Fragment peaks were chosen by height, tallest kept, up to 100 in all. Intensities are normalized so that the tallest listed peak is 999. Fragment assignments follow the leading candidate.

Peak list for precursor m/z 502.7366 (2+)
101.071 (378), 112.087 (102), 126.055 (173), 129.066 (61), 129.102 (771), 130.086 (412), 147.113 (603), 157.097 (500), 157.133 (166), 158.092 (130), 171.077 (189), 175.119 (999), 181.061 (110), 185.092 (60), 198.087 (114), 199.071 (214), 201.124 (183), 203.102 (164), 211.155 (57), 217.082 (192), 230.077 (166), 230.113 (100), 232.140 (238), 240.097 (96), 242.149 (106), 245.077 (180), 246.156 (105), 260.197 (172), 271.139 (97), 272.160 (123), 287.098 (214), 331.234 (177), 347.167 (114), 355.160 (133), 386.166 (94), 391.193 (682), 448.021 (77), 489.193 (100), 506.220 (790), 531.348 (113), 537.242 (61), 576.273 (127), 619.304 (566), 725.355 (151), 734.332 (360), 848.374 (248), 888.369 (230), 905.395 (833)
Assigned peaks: {"175.119": "y1", "391.193": "y3", "506.220": "y4", "619.304": "y5", "734.332": "y6", "848.374": "y7", "905.395": "y8", "157.097": "b2", "271.139": "b3", "386.166": "b4", "158.092": "y1-NH3", "489.193": "y4-NH3", "888.369": "y8-NH3", "129.102": "a2", "199.071": "internal-DT-H2O", "217.082": "internal-DT", "230.077": "internal-ND", "287.098": "internal-GND", "112.087": "Imm-R-NH3"}
Rank 1: VGNDIDTDR
Confidence in the match: confident, 99%
Competing matches: none
Mods: none; Theoretical neutral mass: 1003.4571 Da; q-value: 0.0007; From protein: 3-isopropylmalate dehydratase small subunit (Synpcc7942_2548, Q31K41); Location: 16-24; Organism: Synechococcus elongatus; Specificity: one end was not made by the enzyme; Order not shown by the fragments: T7-D8

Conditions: The sample was taken from Synechococcus elongatus PCC 7942 = FACHB-805. Sample conditions: strain: PCC 7942; material: isolated thylakoid membranes; genotype: wild type; medium: BG11; treatment: growth light (40 µmol photons m-2 s-1); time: 14 days. The protease here was trypsin. Spectra from Q Exactive.